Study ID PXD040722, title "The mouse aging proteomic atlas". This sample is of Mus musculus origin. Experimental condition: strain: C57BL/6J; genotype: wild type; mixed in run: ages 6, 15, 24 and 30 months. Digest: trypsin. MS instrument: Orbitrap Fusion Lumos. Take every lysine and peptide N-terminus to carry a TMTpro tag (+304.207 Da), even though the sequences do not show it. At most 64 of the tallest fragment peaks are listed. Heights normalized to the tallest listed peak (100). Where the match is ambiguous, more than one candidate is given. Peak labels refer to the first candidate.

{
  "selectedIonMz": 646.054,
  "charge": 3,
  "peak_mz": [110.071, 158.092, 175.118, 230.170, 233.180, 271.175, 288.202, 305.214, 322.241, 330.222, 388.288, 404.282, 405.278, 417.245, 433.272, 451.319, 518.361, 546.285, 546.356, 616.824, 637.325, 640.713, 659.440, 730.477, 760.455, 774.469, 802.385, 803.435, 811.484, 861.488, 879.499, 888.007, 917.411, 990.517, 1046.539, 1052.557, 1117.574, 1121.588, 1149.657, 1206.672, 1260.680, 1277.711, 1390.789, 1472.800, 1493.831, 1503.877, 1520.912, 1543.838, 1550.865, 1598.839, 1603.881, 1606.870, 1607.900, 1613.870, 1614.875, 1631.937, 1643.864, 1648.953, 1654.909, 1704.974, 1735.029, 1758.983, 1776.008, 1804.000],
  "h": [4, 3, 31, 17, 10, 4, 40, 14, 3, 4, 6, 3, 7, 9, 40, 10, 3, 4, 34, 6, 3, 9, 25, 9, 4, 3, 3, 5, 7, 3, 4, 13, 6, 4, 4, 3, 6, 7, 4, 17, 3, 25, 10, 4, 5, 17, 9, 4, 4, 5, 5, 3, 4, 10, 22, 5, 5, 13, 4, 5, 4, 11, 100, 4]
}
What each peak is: y1 +R = 175.12; y2 +L = 288.20; y3 +E = 417.25; y4 +E = 546.29; y7 +GNK = 1149.66; y8 +G = 1206.67; y9 +A = 1277.71; y10 +I = 1390.79; y11 +L = 1503.88; b1 +Q = 433.27; b2 +L = 546.36; b3 +I = 659.44; b4 +A = 730.48; b9^2 = 760.46; b10 +E = 1648.95; y1-17 = 158.09; y2-17 = 271.18; y9-17 = 1260.68; a1 = 405.28; a2 = 518.36; whole tag = 305.21
Shortlist:
1) QLIAGGNKEELR: confident
Matched intensity: 47%
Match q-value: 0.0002
Protein: Phosphopentomutase (Pgm2, Q7TSV4)
Position in protein: 45-56
Protein's organism: Mus musculus
Precursor neutral mass: 1935.140 Da
Stretches of unproven order: G6-K8